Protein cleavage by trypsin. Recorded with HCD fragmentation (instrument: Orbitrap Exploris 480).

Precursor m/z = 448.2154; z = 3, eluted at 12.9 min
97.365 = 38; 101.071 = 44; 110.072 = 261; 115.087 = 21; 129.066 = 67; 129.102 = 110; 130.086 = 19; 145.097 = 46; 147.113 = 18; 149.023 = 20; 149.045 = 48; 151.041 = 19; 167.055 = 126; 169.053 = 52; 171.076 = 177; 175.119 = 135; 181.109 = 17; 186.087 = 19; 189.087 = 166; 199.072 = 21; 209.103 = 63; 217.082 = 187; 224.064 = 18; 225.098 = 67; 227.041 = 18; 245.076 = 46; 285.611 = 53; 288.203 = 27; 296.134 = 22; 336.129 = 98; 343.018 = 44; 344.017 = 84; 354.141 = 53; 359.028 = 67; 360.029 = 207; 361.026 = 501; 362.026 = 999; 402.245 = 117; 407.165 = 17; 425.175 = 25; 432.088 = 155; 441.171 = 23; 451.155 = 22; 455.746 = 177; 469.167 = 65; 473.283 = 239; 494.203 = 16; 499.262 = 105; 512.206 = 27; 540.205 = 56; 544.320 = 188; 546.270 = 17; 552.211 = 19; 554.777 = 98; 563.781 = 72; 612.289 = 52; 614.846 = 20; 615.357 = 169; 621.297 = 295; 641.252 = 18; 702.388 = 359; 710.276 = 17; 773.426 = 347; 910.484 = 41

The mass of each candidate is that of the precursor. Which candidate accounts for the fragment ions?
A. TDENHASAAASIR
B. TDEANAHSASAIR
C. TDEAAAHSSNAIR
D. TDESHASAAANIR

D. b and y ion matches: 6 for A, 6 for B, 7 for C and 16 for D.

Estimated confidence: 0.99
Peak labels: {"110.07": "imm(H)", "175.12": "y1", "181.11": "int HA-CO", "186.09": "int AN", "189.09": "a2", "199.07": "b2-H2O", "209.10": "int HA", "217.08": "b2", "225.10": "int SH", "245.08": "int DE", "285.61": "b5²⁺", "288.20": "y2", "296.13": "int SHA", "336.13": "int ESH-H2O", "354.14": "int ESH", "402.25": "y3", "425.18": "int ESHA", "455.75": "y9²⁺", "469.17": "int DESH", "473.28": "y4", "499.26": "y10²⁺", "544.32": "y5", "554.78": "y11-H2O²⁺", "563.78": "y11²⁺", "612.29": "y12-H2O²⁺", "615.36": "y6", "621.30": "y12²⁺", "641.25": "b6", "702.39": "y7", "710.28": "b7-H2O", "773.43": "y8", "910.48": "y9"}